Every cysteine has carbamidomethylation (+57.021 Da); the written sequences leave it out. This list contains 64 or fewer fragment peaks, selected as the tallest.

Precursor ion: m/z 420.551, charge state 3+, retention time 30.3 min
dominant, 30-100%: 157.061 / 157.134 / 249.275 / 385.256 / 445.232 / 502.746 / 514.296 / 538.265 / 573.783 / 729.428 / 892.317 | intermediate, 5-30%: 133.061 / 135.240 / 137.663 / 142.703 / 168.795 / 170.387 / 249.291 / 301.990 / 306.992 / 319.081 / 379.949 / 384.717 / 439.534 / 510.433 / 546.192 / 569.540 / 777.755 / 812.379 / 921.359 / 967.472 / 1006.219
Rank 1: IAADCSKEPLR (0.99)
Mods: only the fixed ones
Theoretical neutral mass: 1258.6340 Da
Share of listed intensity explained: 46%
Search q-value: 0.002
Protein's organism: Trichoplusia ni
Observed mass: 1258.631 Da
Stretches of unproven order: S6-K7, P9-R11
Peak identities: 157.13 = a2; 385.26 = y3; 445.23 = y7++; 502.75 = y8++; 514.30 = y4; 538.27 = y9++; 573.78 = y10++; 729.43 = y6

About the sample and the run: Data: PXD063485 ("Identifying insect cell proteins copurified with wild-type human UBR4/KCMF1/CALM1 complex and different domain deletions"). The sample comes from Trichoplusia ni. Sample conditions: strain: High Five cells; material: purified recombinant human UBR4/KCMF1/CALM1 complex with copurified insect proteins; extract: HisTrap affinity and size-exclusion purification. Cleavage enzyme: Asp-N. MS2 spectra: HCD, acquired on Orbitrap Exploris 480.